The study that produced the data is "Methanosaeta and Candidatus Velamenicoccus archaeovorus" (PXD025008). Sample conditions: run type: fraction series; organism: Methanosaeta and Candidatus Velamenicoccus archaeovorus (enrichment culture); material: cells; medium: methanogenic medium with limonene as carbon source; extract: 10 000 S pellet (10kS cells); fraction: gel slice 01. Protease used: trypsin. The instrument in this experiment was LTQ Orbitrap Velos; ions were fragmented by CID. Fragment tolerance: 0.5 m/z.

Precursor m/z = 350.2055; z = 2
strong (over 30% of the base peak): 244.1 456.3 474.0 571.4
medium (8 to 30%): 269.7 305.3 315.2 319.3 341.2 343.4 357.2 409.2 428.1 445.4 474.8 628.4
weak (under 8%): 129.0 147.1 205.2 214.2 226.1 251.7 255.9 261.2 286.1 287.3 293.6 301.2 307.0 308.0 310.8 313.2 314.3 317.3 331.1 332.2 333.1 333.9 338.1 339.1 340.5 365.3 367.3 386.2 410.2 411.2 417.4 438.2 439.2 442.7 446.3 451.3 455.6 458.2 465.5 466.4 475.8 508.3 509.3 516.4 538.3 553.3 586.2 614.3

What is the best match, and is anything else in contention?
AGDVIPK
Estimated confidence: near certain
Next best: none

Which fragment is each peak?
b2 at 129.0 | y1 at 147.1 | b3 or y2 at 244.1 | a4 or y6++ at 315.2 | p-H2O++ at 341.2 | y3 at 357.2 | b5-H2O at 438.2 | y4 or b5 at 456.3 | y5 at 571.4 | y6 at 628.4

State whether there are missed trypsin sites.
None present.

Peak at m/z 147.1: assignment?
The ion y1 accounts for m/z 147.1: the last residue (K), charge 1+.

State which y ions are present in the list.
y1, y3, y5 and y6.

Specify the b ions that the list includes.
b2.